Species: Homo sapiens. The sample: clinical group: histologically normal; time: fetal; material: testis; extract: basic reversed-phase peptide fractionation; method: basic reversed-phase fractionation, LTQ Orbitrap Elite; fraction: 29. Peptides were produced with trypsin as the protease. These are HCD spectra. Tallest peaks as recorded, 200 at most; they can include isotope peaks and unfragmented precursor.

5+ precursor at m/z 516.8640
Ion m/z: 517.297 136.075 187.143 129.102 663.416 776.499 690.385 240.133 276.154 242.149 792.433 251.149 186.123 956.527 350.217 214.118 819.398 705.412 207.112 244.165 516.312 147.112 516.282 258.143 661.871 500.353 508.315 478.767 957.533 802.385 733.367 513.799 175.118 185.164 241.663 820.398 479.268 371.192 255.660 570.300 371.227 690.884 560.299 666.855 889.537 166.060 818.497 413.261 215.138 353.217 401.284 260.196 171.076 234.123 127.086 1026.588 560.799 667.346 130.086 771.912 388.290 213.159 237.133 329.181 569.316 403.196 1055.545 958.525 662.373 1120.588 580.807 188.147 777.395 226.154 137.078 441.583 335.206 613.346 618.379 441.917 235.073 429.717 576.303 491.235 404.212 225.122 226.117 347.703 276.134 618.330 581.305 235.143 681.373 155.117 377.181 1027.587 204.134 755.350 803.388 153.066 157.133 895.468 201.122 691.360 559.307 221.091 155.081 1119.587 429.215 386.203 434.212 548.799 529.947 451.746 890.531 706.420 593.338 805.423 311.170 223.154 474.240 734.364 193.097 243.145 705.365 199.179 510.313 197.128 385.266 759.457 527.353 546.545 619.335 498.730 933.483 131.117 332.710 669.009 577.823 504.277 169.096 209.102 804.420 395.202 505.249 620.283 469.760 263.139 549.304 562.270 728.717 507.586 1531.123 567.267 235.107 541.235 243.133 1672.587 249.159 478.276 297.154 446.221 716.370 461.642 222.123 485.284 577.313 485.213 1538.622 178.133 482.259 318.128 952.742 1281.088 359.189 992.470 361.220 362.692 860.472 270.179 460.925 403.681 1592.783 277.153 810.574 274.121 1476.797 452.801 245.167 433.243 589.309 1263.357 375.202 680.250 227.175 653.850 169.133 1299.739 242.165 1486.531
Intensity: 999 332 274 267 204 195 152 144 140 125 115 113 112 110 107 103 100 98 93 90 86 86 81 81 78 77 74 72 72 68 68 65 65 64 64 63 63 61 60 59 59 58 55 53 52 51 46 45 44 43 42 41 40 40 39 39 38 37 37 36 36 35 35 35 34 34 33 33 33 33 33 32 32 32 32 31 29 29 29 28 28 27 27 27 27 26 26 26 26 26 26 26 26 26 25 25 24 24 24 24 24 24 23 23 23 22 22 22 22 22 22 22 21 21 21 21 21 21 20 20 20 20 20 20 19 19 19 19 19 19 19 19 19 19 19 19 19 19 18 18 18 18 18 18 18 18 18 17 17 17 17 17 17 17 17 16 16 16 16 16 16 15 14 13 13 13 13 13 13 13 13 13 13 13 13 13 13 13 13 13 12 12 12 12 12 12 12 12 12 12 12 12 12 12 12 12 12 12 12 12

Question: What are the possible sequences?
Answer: IHVYGYSM[+15.9949]AYGPAQHAISTEKIK, secure

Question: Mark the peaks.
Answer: 136.075 [Y immonium], 129.102 [y_1-H2O], 690.385 [y_13++], 251.149 [b_2], 350.217 [b_3], 705.412 [y_6], 147.112 [y_1], 661.871 [y_12++], 802.385 [b_7-H2O], 733.367 [b_6], 513.799 [y_9++], 570.300 [b_5], 371.227 [int(EKI)], 690.884 [y_13++ isotope], 889.537 [y_8], 818.497 [y_7], 353.217 [int(EKI-H2O)], 260.196 [y_2], 1026.588 [y_9], 130.086 [y_1-NH3], 771.912 [y_14++], 388.290 [y_3], 569.316 [y_10-NH3++], 662.373 [y_12++ isotope], 777.395 [y_21+++], 137.078 [Y immonium isotope], 441.583 [y_12+++], 613.346 [y_11++], 618.379 [y_5], 441.917 [y_12+++ isotope], 226.117 [int(GPA)], 618.330 [int(PAQHAI)], 681.373 [y_13-H2O++], 1027.587 [y_9 isotope], 803.388 [b_7-H2O isotope], 434.212 [int(PAQH)], 706.420 [y_6 isotope], 223.154 [a_2], 734.364 [b_6 isotope], 705.365 [a_6], 619.335 [int(PAQHAI) isotope], 577.823 [y_10++], 505.249 [int(PAQHA)], 297.154 [int(PAQ)], 446.221 [int(STEK)], 318.128 [int(STE)], 359.189 [int(TEK)]

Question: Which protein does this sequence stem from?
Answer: 14 kDa phosphohistidine phosphatase (PHPT1, Q9NRX4), residues 88 to 110.